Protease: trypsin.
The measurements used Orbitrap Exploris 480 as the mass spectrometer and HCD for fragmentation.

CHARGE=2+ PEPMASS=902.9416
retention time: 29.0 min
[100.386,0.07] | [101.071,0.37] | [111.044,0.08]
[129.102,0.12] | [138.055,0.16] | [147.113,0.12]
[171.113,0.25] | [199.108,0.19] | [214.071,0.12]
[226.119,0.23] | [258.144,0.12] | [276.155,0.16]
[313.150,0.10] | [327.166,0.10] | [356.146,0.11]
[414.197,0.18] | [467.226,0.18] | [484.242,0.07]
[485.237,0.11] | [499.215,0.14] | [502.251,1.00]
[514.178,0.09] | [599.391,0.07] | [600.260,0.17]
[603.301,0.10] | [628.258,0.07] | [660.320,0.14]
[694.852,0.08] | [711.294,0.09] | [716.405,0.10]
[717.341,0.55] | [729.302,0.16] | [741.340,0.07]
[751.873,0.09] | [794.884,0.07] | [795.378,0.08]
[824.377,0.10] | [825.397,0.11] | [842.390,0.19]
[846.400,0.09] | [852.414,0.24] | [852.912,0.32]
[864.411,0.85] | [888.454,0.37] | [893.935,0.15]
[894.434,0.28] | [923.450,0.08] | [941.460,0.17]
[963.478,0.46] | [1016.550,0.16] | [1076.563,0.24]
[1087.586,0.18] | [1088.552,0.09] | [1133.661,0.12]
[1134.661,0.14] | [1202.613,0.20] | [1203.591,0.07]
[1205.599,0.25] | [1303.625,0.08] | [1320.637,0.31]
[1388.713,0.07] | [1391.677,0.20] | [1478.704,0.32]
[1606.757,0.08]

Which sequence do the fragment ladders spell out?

The 2+ precursor at m/z 902.9416 corresponds to a neutral mass of 1803.869 Da.

Beginning at water plus a proton (19.018), read the y ions from the C-terminus:
y1 147.113: +128.095 = K
y2 276.155: +129.042 = E
y4 502.251: +226.096 = a gap that may be E + P (this step gives no order)
y5 603.301: +101.050 = T
y6 660.320: +57.019 = G
y7 717.341: +57.021 = G
y8 864.411: +147.070 = F
y9 963.478: +99.067 = V
y10 1076.563: +113.085 = L/I
y11 1205.599: +129.036 = E
y12 1320.637: +115.038 = D
y13 1391.677: +71.040 = A
y14 1478.704: +87.027 = S
y15 1606.757: +128.053 = Q
Intact peptide (MH+) less the final y ion: 198.12 = a gap that may be P + T, or V + V (this step gives no order)

b series (read from the N-terminus; start 1.007, a proton):
b2 199.108: +198.101 = a gap that may be P + T (this step gives no order)
b3 327.166: +128.058 = Q
b4 414.197: +87.031 = S
b5 485.237: +71.040 = A
b6 600.260: +115.023 = D
b7 729.302: +129.042 = E
b8 842.390: +113.088 = L/I
b9 941.460: +99.070 = V
b ion 1303.625: +362.165 = an unread stretch

What the steps support is [198.101]QSADELVFGGT[226.096]EK; they leave the rest open. L is written for L/I.

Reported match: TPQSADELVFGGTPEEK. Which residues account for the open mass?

TP accounts for the 198.101 gap (calc. 198.100).
PE accounts for the 226.096 gap (calc. 226.095).
Calculated mass 1803.853 Da; observed 1803.869 Da.

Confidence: probable, 90%
Identified fragments:
Imm-Q	101.071
y1-H2O	129.102
y1	147.113
a2	171.113
b2	199.108
int(PQ)	226.119
y2-H2O	258.144
y2	276.155
int(PQS)	313.150
b3	327.166
int(PEE)	356.146
b4	414.197
b5-H2O	467.226
y4-H2O	484.242
b5	485.237
int(PQSAD)	499.215
y4	502.251
b6	600.260
y5	603.301
int(PQSADE)	628.258
y6	660.320
b7-H2O	711.294
y7	717.341
b7	729.302
y15-H2O^2	794.884
y15-NH3^2	795.378
b8-H2O	824.377
b8	842.390
y8-H2O	846.400
y16^2	852.414
y16^2 13C	852.912
y8	864.411
p-H2O^2	893.935
p-NH3^2	894.434
b9-H2O	923.450
b9	941.460
y9	963.478
y10	1076.563
y11	1205.599
b13	1303.625
y12	1320.637
y13	1391.677
y14	1478.704
y15	1606.757